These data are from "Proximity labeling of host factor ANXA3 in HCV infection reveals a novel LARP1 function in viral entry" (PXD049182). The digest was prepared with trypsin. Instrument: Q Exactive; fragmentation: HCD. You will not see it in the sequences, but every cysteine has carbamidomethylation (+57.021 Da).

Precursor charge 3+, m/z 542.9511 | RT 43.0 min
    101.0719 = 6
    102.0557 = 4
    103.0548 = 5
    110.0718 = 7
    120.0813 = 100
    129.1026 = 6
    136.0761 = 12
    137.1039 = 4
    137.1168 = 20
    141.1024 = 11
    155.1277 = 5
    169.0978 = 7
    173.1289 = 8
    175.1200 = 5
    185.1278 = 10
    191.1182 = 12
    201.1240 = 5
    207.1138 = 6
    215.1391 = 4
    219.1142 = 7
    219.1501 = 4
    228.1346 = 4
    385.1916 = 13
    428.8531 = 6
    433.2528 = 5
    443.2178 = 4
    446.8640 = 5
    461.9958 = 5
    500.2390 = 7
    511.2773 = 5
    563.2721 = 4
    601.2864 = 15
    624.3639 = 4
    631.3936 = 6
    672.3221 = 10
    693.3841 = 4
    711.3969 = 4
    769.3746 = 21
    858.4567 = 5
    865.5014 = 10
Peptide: M(+15.99)K(+8.01)LNISFPATGCQK(+8.01) [very strong, 99%]
Theoretical neutral mass: 1625.8240 Da
Precursor error: +4.6 ppm
Matched intensity: 68%
Cleavages seen: 9 of 13
Order taken from the database: M1-N4, C12-Q13
Fragment annotation: 101.0719 = Q immonium; 120.0813 = F immonium; 137.1168 = y1-H2O+; 141.1024 = PA-CO internal; 155.1277 = y1+; 169.0978 = PA internal; 173.1289 = IS-CO internal; 201.1240 = IS internal; 228.1346 = LN internal; 385.1916 = y7++; 443.2178 = y3+; 500.2390 = y4+; 511.2773 = b4+; 601.2864 = y5+; 624.3639 = b5+; 672.3221 = y6+; 693.3841 = b6-H2O+; 711.3969 = b6+; 769.3746 = y7+; 858.4567 = b7+